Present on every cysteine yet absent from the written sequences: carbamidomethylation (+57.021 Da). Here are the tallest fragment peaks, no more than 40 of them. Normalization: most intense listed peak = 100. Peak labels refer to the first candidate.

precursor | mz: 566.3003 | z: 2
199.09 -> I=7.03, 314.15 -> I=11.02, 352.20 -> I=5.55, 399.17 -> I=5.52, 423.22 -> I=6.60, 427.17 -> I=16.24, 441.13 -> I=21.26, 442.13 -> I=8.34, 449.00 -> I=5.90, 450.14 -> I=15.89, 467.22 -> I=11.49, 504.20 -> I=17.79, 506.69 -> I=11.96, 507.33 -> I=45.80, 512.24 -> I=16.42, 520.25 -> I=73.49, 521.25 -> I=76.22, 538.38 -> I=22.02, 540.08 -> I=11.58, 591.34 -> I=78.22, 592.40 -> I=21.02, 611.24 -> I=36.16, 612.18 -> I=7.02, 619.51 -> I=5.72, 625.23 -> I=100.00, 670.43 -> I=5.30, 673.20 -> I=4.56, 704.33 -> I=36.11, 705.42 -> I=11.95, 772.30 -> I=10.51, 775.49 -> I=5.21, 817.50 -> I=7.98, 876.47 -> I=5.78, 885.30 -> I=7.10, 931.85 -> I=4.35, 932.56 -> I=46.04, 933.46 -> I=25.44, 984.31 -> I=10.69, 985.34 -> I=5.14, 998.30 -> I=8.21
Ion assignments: [(423.22, "b4-H2O"), (441.13, "b4"), (442.13, "b4 M+1"), (507.33, "y4"), (512.24, "b5"), (625.23, "b6"), (673.20, "y6-H2O"), (772.30, "b7")]
Top candidate: DLPDALFIID - 98%
Chemical formula: C53H82N10O17 | Monoisotopic mass: 1130.5859 Da | Precursor error: +0.1 ppm | Cleavages seen: 4 of 9 | Source protein: Small ribosomal subunit protein uS2 (rpsB, P21464) | Residues: 156-165 | Measured neutral mass: 1130.586 Da | Termini: one end was not made by the enzyme

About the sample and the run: The biological material was derived from Bacillus subtilis subsp. subtilis str. 168. Recorded for this sample: strain: 168; material: cells; medium: LB; extract: anti-FLAG affinity pull-down, in-gel tryptic digest. Digestion protease: trypsin. Acquisition was done on Q Exactive Plus. Fragment masses are of low resolution, good to about 0.5 m/z.